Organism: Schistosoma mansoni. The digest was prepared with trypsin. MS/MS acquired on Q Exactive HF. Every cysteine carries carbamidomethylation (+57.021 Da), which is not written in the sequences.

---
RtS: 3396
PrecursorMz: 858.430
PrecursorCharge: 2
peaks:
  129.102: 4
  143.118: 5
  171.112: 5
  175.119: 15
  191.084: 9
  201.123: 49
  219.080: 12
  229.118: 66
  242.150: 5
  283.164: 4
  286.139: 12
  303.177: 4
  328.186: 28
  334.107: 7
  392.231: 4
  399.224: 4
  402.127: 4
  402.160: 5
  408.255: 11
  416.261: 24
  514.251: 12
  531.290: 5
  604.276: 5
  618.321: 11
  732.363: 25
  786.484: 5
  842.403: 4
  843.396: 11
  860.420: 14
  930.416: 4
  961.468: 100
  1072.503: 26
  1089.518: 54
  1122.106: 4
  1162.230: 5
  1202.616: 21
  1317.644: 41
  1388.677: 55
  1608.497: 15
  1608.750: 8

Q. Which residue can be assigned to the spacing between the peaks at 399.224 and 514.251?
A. The separation is 115.027, consistent with aspartate (D) at residue mass 115.027.

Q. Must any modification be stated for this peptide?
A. No modification to report.

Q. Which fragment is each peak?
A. 143.118 int. VA-CO, 171.112 int. VA, 175.119 y1, 201.123 a2, 229.118 b2, 242.150 int. LQ, 286.139 int. VAD, 303.177 y2, 328.186 b3, 399.224 b4, 416.261 y3, 514.251 b5, 531.290 y4, 618.321 y5, 732.363 y6, 842.403 y7-H2O, 843.396 y7-NH3, 860.420 y7, 961.468 y8, 1072.503 y9-NH3, 1089.518 y9, 1202.616 y10, 1317.644 y11, 1388.677 y12

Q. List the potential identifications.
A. DLVADLQTQNSDLQR 0.99